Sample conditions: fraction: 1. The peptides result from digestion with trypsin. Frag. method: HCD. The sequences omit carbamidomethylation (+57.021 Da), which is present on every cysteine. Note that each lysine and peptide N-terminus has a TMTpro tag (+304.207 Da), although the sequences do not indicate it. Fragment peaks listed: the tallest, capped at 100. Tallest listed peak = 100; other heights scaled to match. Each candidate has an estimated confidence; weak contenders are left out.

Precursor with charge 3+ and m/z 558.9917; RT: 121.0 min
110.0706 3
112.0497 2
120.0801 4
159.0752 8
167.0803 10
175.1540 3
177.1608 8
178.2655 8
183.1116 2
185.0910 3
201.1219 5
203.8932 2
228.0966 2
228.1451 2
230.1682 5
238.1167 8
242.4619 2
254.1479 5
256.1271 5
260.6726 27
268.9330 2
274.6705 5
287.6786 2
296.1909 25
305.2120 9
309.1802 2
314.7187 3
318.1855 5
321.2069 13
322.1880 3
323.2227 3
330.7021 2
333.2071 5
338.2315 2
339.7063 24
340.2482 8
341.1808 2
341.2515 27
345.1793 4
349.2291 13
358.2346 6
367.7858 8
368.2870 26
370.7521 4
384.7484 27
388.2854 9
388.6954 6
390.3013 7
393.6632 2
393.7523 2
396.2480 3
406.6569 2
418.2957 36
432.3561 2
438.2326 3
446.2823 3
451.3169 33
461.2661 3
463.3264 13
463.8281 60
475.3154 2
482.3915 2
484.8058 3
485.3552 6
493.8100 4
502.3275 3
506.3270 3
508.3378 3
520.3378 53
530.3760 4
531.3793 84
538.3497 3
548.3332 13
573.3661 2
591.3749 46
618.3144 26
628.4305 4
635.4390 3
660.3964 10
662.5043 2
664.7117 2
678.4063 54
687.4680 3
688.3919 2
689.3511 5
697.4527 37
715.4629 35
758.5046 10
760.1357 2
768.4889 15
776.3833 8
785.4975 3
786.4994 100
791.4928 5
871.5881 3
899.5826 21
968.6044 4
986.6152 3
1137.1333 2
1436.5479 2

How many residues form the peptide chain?
The peptide has 10 residues.

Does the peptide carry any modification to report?
Yes. Reportable: phosphorylation on S9.

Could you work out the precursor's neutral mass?
1673.953 Da [(m/z − 1.00728) × 3].

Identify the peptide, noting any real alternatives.
ILPSALSAS[Phospho]K
Chance of being right: 99%

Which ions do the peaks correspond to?
786.4994 -> b5, 531.3793 -> b2, 678.4063 -> y4-H3PO4, 520.3378 -> y2-H3PO4, 591.3749 -> y3-H3PO4, 697.4527 -> b4-H2O, 418.2957 -> b1, 715.4629 -> b4, 451.3169 -> y1, 260.6726 -> y2-H3PO4²⁺, 618.3144 -> y2, 296.1909 -> y3-H3PO4²⁺, 339.7063 -> y4-H3PO4²⁺, 899.5826 -> b6, 768.4889 -> b5-H2O, 167.0803 -> internal PS-H2O, 758.5046 -> a5, 305.2120 -> cleaved tag, 159.0752 -> internal SA, 238.1167 -> internal PSA-H2O, 776.3833 -> y4, 390.3013 -> a1, 388.6954 -> y4²⁺, 256.1271 -> internal PSA, 791.4928 -> y5-H3PO4, 201.1219 -> internal LS, 689.3511 -> y3, 968.6044 -> b7-H2O, 628.4305 -> b3, 345.1793 -> y3²⁺, 396.2480 -> y5-H3PO4²⁺, 871.5881 -> a6, 986.6152 -> b7, 185.0910 -> internal PS, 687.4680 -> a4, 183.1116 -> internal LS-H2O